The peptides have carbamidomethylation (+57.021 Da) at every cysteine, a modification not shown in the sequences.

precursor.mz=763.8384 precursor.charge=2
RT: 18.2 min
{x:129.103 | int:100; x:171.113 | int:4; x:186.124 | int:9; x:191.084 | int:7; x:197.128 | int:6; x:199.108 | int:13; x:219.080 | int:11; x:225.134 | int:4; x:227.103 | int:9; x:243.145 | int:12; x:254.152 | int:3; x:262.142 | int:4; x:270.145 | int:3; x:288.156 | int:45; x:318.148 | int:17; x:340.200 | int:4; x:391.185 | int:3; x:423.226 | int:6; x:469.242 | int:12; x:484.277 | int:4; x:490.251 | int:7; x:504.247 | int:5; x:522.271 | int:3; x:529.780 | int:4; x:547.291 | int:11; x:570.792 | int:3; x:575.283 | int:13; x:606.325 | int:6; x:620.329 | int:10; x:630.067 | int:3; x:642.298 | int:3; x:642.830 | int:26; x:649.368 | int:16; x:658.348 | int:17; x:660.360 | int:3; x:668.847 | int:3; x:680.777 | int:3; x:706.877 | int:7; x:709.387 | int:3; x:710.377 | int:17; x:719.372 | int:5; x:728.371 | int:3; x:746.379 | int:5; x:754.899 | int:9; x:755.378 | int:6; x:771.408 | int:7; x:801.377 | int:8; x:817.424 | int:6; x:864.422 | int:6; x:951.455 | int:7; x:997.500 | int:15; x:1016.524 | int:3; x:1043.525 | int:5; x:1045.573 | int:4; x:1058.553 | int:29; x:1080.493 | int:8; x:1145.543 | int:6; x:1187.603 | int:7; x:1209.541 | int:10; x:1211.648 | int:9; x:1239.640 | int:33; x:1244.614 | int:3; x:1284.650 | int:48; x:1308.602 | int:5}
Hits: {"M[Oxidation]AVEESGM[Oxidation]GIVEDK": "90%"}
Monoisotopic mass: 1525.6640 Da | Mass error: -1.2 ppm | Intensity explained: 29% | Bonds covered: 9 of 13 | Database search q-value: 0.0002
Peaks accounted for: 129.103 (y(1)-H2O), 191.084 (a(2)), 219.080 (b(2)), 254.152 (b(3)-CH4SO), 262.142 (y(2)), 318.148 (b(3)), 391.185 (y(3)), 490.251 (y(4)), 660.360 (y(6)), 864.422 (y(8)), 951.455 (y(9)), 1080.493 (y(10)), 1145.543 (y(11)-CH4SO), 1209.541 (y(11)), 1244.614 (y(12)-CH4SO), 1308.602 (y(12))

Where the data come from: Peptides were generated by digestion with trypsin. Data were collected with HCD fragmentation on LTQ Orbitrap Elite.